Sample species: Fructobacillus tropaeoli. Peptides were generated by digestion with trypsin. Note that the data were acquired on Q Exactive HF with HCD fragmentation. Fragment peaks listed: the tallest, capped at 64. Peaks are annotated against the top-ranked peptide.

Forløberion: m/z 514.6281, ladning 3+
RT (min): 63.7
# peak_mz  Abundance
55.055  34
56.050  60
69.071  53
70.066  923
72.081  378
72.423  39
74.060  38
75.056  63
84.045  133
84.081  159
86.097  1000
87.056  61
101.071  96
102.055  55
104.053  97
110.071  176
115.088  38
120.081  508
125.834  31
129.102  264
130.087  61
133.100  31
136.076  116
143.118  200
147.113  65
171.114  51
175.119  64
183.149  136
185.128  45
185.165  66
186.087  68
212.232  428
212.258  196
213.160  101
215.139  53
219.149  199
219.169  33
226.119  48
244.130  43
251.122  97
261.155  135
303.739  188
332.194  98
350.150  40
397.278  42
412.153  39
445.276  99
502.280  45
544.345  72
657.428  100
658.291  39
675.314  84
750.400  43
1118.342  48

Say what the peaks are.
147.113: y1 | 74.060: y1^2 | 261.155: y2 | 332.194: y3 | 445.276: y4 | 544.345: y5 | 657.428: y6 | 675.314: b6 | 129.102: y1-H2O | 130.087: y1-NH3 | 244.130: y2-NH3 | 219.149: a2 | 185.128: int. LA | 185.165: int. LV-CO | 186.087: int. GQ | 213.160: int. LV | 397.278: int. LVLA | 70.066: imm. P | 72.081: imm. V | 84.045: imm. E-H2O | 84.081: imm. K-NH3 | 86.097: imm. L/I | 87.056: imm. N | 101.071: imm. Q | 102.055: imm. E | 120.081: imm. F

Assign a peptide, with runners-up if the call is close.
FVGQENPILVLANK
Assignment confidence: 99%
Not ruled out: none

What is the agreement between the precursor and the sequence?
The theoretical value, m/z 514.6277, yields a relative error of +0.7 ppm.

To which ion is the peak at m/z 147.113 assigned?
The ion at m/z 147.113 is y1, corresponding to the last residue (K), charge 1+.

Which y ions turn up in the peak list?
y1, y2, y3, y4, y5 and y6.